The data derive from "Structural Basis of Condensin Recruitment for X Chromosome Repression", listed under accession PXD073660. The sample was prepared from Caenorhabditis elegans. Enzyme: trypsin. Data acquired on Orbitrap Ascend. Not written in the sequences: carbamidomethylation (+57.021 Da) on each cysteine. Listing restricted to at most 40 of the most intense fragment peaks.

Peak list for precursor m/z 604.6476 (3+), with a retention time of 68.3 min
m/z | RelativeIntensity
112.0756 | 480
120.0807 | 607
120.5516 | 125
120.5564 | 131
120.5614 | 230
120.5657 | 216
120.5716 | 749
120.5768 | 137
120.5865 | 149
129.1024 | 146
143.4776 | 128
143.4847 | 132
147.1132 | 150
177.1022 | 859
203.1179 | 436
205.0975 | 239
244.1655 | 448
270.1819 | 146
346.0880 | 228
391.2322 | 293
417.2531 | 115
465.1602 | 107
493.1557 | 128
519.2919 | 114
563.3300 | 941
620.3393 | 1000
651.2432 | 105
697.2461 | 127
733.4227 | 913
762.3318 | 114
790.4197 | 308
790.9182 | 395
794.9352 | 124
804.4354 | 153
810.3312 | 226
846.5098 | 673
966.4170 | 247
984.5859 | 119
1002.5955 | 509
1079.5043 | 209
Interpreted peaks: imm F 120.0807; y1-H2O+ 129.1024; y1+ 147.1132; a2+ 177.1022; b2+ 205.0975; y2+ 244.1655; internal IK[Formyl] 270.1819; internal DDD 346.0880; y3+ 391.2322; internal FDDD 493.1557; y4+ 519.2919; y5+ 620.3393; b6+ 697.2461; y6+ 733.4227; b7+ 810.3312; y7+ 846.5098; b8+ 966.4170; y8-H2O+ 984.5859; y8+ 1002.5955; b9+ 1079.5043
Peptide: GFDDDFIK[Formyl]LLTQFPK (confidence 0.90)
Elemental formula: C86H126N18O25 | Calculated mass: 1810.9142 Da | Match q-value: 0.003 | Measured neutral mass: 1810.921 Da